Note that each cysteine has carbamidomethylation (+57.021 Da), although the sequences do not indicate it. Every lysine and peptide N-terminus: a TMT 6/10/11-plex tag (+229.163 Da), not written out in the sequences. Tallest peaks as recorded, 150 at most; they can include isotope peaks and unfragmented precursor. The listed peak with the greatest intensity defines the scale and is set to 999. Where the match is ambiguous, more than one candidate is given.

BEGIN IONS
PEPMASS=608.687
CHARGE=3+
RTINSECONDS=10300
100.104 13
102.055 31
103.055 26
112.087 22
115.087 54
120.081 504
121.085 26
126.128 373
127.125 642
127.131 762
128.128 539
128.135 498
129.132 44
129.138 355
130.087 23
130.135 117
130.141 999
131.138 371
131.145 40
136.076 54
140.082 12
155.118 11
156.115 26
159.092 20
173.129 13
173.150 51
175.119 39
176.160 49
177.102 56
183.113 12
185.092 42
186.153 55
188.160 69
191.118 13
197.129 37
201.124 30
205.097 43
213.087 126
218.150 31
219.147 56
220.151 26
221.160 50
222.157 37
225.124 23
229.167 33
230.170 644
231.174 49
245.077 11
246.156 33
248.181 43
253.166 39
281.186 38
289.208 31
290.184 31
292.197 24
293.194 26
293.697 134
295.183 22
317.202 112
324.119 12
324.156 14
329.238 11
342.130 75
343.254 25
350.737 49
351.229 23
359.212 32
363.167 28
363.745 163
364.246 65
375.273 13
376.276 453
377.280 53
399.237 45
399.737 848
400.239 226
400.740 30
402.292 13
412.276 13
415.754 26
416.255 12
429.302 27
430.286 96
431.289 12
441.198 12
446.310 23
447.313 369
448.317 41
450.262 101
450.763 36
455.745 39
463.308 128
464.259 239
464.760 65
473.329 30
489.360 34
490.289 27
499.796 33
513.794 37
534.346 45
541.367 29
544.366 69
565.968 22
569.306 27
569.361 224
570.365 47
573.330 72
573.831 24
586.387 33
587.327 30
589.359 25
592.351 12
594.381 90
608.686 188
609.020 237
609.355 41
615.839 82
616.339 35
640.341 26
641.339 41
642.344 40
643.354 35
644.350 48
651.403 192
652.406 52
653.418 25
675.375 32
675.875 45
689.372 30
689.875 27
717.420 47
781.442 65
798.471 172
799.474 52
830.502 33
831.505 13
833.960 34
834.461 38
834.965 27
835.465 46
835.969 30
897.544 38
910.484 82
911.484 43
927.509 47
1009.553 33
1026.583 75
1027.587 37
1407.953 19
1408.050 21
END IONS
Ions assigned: 376.276 y_1, 447.313 y_2, 594.381 y_3, 651.403 y_4, 897.544 y_6, 317.202 b_1, 430.286 b_2, 586.387 b_3, 293.697 b_3++, 798.471 b_5, 399.737 b_5++, 927.509 b_6, 464.259 b_6++, 1026.583 b_7, 513.794 b_7++, 587.327 b_8++, 615.839 b_9++, 689.372 b_10++, 429.302 y_2-H2O, 412.276 b_2-H2O, 569.361 b_3-NH3, 781.442 b_5-NH3, 910.484 b_6-NH3, 455.745 b_6-NH3++, 1009.553 b_7-NH3, 289.208 a_1, 402.292 a_2, 608.686 prec+++, 177.102 internal FG-CO, 185.092 internal PD-CO, 205.097 internal FG, 213.087 internal PD, 245.077 internal DE, 324.119 internal PDE-H2O, 342.130 internal PDE, 441.198 internal PDEV, 102.055 imm E, 112.087 imm R-NH3, 120.081 imm F, 230.170 whole tag, 126.128 reporter ion, 127.125 reporter ion, 127.131 reporter ion, 128.128 reporter ion, 128.135 reporter ion, 129.132 reporter ion, 129.138 reporter ion, 130.135 reporter ion, 130.141 reporter ion, 131.138 reporter ion, 131.145 reporter ion, 121.085 imm F isotope, 231.174 whole tag isotope, 377.280 y_1 isotope, 400.239 b_5++ isotope, 400.740 b_5++ 2nd isotope, 431.289 b_2 isotope, 448.317 y_2 isotope, 464.760 b_6++ isotope, 570.365 b_3-NH3 isotope, 609.020 prec+++ isotope, 609.355 prec+++ 2nd isotope, 616.339 b_9++ isotope, 652.406 y_4 isotope, 689.875 b_10++ isotope, 799.474 b_5 isotope, 911.484 b_6-NH3 isotope, 1027.587 b_7 isotope
Rank 1: SLRPDEVFGFAK
ID confidence: 99%
PTMs: only the fixed ones
Chemical formula: C79[13C]8H136N18[15N]2O22
Bonds covered: 10 of 11
Residues whose order the peaks leave open: P4-D5

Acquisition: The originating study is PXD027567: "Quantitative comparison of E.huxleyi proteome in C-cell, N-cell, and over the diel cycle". The sample derives from Emiliania huxleyi. The proteins were cleaved with trypsin. These are HCD spectra acquired on Q Exactive HF.